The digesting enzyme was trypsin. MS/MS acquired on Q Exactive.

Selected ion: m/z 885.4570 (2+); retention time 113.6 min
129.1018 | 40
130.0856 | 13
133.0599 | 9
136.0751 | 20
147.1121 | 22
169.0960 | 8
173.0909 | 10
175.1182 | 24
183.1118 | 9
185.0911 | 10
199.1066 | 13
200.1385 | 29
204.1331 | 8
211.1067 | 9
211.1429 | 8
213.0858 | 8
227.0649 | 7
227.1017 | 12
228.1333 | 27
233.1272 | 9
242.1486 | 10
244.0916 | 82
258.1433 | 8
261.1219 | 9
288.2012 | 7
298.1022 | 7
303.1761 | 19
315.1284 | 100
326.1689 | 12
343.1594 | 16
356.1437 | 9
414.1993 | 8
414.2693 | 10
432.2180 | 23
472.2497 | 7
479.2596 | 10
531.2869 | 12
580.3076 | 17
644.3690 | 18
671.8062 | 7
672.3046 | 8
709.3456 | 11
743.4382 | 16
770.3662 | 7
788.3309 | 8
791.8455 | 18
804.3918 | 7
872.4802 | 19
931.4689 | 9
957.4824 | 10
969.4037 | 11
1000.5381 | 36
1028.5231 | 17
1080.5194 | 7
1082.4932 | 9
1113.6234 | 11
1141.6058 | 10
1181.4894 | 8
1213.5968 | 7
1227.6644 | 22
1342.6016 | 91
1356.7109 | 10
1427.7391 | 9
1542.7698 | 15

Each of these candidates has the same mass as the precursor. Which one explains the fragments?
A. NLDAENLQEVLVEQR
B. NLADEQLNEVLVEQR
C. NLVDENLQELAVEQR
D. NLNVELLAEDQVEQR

A: NLDAENLQEVLVEQR. b and y ion matches: 17 for A, 12 for B, 6 for C and 6 for D.

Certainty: 0.99
Ions assigned: {"175.1182": "y1", "200.1385": "a2", "211.1067": "b2-NH3", "228.1333": "b2", "303.1761": "y2", "315.1284": "internal AEN", "343.1594": "b3", "414.1993": "b4", "432.2180": "y3", "531.2869": "y4", "644.3690": "y5", "743.4382": "y6", "770.3662": "b7", "872.4802": "y7", "1000.5381": "y8", "1113.6234": "y9", "1227.6644": "y10", "1356.7109": "y11", "1427.7391": "y12", "1542.7698": "y13"}